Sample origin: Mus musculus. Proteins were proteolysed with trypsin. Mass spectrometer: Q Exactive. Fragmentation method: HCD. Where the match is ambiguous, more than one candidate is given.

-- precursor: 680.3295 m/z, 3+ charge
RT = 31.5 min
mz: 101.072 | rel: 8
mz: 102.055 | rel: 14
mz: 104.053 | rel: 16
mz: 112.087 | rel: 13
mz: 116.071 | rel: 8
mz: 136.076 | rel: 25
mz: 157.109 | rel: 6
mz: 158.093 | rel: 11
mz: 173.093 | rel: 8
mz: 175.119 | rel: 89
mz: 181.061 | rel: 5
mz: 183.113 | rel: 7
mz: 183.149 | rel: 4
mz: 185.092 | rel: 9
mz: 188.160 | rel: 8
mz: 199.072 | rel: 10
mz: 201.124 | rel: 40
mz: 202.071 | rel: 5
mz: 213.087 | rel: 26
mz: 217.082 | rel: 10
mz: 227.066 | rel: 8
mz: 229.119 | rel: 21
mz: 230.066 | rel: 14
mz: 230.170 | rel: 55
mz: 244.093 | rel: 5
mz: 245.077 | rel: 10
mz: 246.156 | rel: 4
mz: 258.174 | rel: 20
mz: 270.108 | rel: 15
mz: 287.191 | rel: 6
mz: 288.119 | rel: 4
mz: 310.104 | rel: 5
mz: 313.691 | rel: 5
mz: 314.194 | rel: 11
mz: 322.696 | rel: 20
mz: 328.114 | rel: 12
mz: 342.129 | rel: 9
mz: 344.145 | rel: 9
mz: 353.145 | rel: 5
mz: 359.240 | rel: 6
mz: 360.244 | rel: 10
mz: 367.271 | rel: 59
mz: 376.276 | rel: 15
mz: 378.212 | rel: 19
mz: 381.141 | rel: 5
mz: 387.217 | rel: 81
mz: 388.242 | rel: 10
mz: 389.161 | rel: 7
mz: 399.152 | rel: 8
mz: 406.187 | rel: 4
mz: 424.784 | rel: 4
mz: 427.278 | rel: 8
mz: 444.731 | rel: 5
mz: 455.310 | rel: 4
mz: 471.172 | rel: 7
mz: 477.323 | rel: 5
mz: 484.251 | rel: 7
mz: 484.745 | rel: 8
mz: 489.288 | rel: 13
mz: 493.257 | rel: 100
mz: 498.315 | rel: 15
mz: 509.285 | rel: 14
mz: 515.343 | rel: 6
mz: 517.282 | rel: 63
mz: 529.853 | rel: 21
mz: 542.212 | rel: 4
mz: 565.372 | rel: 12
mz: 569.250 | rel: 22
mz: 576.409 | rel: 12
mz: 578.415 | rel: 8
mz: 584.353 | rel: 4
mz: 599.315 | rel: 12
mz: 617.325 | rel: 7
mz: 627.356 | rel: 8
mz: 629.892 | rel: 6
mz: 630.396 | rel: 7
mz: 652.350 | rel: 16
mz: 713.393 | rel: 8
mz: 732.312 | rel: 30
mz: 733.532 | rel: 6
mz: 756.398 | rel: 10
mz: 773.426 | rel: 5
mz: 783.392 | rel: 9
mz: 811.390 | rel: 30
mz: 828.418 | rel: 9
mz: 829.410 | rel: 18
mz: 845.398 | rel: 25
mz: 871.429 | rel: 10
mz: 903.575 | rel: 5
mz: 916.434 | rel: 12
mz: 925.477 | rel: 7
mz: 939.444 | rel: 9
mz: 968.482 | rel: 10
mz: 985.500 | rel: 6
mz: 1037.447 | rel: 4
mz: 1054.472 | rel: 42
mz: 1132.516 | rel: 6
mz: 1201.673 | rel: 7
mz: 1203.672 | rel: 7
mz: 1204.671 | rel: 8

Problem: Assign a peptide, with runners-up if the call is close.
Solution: [TMT6plex]-GTEYMQDPDEEALRR
Match probability: 0.99

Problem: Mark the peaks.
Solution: 175.119 -> y1 | 515.343 -> y4 | 258.174 -> y4(2+) | 322.696 -> y5(2+) | 773.426 -> y6 | 387.217 -> y6(2+) | 444.731 -> y7(2+) | 985.500 -> y8 | 493.257 -> y8(2+) | 287.191 -> b1 | 388.242 -> b2 | 517.282 -> b3 | 811.390 -> b5 | 939.444 -> b6 | 1054.472 -> b7 | 157.109 -> y1-H2O | 158.093 -> y1-NH3 | 314.194 -> y2-NH3 | 427.278 -> y3-NH3 | 498.315 -> y4-NH3 | 627.356 -> y5-NH3 | 313.691 -> y5-H2O(2+) | 756.398 -> y6-NH3 | 378.212 -> y6-H2O(2+) | 871.429 -> y7-NH3 | 968.482 -> y8-NH3 | 484.251 -> y8-H2O(2+) | 484.745 -> y8-NH3(2+) | 1037.447 -> b7-NH3 | 360.244 -> a2 | 489.288 -> a3 | 783.392 -> a5 | 185.092 -> int DP-CO | 213.087 -> int DP | 217.082 -> int DE-CO | 227.066 -> int DE-H2O | 244.093 -> int QD | 245.077 -> int DE | 328.114 -> int DPD | 342.129 -> int PDE | 471.172 -> int PDEE | 542.212 -> int PDEEA | 101.072 -> imm Q | 102.055 -> imm E | 104.053 -> imm M | 112.087 -> imm R-NH3 | 136.076 -> imm Y | 230.170 -> whole tag

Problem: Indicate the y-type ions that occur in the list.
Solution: y1, y4, y5, y6, y7 and y8.

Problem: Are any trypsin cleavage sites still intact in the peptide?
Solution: Yes: after R14 (1 in all).